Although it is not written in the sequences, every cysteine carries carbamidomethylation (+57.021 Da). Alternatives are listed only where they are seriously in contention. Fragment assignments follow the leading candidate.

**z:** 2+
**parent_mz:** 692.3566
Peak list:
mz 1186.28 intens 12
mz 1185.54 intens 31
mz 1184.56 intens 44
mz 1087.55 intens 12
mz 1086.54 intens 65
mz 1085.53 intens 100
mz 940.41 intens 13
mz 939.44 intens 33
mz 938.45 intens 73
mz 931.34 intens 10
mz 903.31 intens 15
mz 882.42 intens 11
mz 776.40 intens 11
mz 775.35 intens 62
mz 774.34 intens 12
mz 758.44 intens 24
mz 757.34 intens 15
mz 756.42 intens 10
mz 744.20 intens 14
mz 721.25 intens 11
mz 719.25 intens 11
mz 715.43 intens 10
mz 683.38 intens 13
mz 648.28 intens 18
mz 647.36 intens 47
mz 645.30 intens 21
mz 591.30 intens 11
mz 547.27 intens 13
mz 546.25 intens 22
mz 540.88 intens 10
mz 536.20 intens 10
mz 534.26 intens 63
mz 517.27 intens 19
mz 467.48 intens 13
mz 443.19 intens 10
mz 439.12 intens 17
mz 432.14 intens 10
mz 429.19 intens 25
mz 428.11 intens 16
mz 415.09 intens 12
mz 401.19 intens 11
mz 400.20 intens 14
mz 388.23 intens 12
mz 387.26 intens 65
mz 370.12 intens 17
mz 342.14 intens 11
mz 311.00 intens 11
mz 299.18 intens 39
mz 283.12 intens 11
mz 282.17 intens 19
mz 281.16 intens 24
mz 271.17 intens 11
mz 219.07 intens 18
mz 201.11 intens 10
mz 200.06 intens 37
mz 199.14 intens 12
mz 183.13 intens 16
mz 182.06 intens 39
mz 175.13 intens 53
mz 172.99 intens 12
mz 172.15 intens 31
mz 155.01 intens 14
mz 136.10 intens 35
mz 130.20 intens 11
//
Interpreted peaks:
175.13: y1+
387.26: y3+
534.26: y4+
647.36: y5+
775.35: y6+
938.45: y7+
1085.53: y8+
1184.56: y9+
200.06: b2+
299.18: b3+
370.12: y3-NH3+
517.27: y4-NH3+
182.06: b2-H2O+
281.16: b3-H2O+
429.19: b4-NH3+
591.30: b5-H2O+
719.25: b6-H2O+
172.15: a2+
271.17: a3+
683.38: precursor-H2O++
136.10: Imm-Y
648.28: y5+ isotope
776.40: y6+ isotope
939.44: y7+ isotope
1086.54: y8+ isotope
1185.54: y9+ isotope
Shortlist:
  QAVFYQIFPDR | near certain
Mods: none; Precursor error: +0.3 ppm; Explained intensity: 66%; Backbone bonds with an ion: 8 of 10; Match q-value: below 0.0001; Source protein: Alpha amylase, catalytic region (Tery_4392, Q10WJ4); Taxon: Trichodesmium erythraeum; Precursor neutral mass: 1382.699 Da; Order not shown by the fragments: Q1-A2, P9-D10

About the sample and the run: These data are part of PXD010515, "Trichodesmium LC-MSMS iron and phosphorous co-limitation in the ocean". Organism of origin: Trichodesmium erythraeum IMS101. Recorded for this sample: strain: IMS101. Proteins were proteolysed with trypsin. The measurements were made on Orbitrap Fusion. Low-resolution MS/MS; allow 0.5 m/z on fragment masses.